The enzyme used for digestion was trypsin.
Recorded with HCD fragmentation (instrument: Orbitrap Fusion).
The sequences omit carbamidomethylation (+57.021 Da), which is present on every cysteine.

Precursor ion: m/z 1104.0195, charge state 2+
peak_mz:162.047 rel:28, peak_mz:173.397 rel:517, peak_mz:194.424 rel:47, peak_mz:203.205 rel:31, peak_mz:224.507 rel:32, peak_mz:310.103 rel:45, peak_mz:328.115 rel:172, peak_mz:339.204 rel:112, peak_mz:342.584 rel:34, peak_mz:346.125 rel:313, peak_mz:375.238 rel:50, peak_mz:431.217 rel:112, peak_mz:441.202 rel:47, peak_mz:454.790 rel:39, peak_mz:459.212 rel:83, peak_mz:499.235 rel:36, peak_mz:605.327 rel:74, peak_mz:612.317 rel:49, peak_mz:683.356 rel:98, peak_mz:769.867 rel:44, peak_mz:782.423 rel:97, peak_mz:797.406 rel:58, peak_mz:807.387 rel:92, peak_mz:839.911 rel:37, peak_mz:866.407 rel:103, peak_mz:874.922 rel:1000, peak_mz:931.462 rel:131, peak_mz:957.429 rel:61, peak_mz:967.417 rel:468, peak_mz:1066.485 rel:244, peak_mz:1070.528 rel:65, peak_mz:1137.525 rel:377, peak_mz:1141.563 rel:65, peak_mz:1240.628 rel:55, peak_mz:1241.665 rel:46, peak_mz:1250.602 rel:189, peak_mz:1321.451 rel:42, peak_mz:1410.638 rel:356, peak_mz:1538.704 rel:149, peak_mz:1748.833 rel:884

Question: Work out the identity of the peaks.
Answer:
375.238: y3
605.327: y5
807.387: y7
967.417: y8
1066.485: y9
1137.525: y10
1250.602: y11
1410.638: y12
1538.704: y13
1748.833: y15
874.922: y15^2
931.462: y16^2
346.125: b3
459.212: b4
797.406: b7
957.429: b8
1070.528: b9
1141.563: b10
1240.628: b11
866.407: y15-NH3^2
328.115: b3-H2O
441.202: b4-H2O
431.217: a4
339.204: internal PLQ
499.235: internal PLQC
612.317: internal PLQCL
683.356: internal PLQCLA

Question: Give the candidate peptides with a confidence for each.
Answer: ESEIPLQCLAVCSDTEVTR (99%)